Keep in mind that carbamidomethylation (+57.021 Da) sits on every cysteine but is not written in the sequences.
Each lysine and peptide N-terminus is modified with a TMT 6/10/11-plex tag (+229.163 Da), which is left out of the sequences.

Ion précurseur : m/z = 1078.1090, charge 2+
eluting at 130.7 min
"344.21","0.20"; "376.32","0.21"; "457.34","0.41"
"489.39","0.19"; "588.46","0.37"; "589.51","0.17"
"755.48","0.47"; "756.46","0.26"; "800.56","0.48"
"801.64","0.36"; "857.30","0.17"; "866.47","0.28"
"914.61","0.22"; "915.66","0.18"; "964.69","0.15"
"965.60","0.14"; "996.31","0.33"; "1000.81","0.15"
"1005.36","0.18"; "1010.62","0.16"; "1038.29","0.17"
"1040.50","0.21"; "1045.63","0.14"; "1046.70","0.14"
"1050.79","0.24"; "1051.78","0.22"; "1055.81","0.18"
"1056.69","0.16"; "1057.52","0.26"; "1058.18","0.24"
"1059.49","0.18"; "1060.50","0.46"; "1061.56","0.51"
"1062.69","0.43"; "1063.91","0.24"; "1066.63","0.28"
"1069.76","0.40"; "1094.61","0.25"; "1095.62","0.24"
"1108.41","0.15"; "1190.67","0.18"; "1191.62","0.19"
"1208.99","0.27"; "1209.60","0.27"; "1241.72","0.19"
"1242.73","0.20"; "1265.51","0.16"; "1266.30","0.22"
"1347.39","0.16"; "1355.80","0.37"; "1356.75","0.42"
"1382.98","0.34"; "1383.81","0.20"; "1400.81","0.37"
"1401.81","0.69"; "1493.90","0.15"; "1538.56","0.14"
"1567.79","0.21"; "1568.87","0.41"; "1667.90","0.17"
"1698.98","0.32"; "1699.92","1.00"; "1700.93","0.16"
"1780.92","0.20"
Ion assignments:
- 376.32: y1
- 489.39: y2
- 588.46: y3
- 800.56: y5
- 914.61: y6
- 1061.56: y7
- 1190.67: y8
- 1400.81: y10
- 1698.98: y13
- 344.21: b1
- 457.34: b2
- 755.48: b5
- 1094.61: b8
- 1241.72: b9
- 1355.80: b10
- 1567.79: b12
- 1066.63: a8
- 589.51: y3 isotope
- 756.46: b5 isotope
- 1062.69: y7 isotope
Sequence: NLPSNPLEFNPDVLK
Estimated probability: 0.99
Runners-up: none in contention
Mods: only the fixed ones
Elemental formula: C93[13C]8H161N21[15N]2O28
Explained intensity: 35%
Protein: Isoform 6 of Extended synaptotagmin-2 (ESYT2, A0FGR8-6)
Residues: 547-561
Neutral mass: 2154.203 Da
Residues the ladder does not order: P3-N5, P6-L7, P11-D12

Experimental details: Species of origin: Homo sapiens. Protease used: trypsin. Instrument and fragmentation method: Orbitrap Fusion Lumos, CID. Expect fragment mass errors of up to 0.5 m/z.